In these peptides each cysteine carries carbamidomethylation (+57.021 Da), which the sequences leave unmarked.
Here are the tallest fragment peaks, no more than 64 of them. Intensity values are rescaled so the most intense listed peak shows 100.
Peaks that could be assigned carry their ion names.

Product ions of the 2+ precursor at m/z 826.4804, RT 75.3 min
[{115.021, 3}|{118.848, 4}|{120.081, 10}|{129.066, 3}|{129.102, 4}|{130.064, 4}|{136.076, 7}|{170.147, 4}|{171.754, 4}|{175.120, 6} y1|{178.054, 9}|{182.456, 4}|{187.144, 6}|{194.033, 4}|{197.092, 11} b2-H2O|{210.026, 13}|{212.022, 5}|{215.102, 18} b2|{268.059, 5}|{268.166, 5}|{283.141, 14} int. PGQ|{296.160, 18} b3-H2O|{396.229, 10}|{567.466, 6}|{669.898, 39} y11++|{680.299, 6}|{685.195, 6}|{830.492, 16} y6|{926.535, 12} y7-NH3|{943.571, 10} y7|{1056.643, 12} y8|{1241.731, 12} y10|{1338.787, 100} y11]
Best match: (ac)-ATVPGQLIWEIVKR, secure
Precursor mass error: +0.3 ppm
Explained intensity: 69%
Neutral mass: 1650.946 Da
Stretches of unproven order: A1-T2, G5-Q6, W9-K13

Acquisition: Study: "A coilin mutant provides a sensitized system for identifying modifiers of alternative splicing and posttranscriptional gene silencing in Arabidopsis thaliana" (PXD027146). The sample derives from Arabidopsis thaliana. Experimental condition: strain: Col-0; material: seedlings; time: 2 weeks old. The protein sample was treated with trypsin for digestion. The fragmentation method was HCD, and the measurements were made on Q Exactive.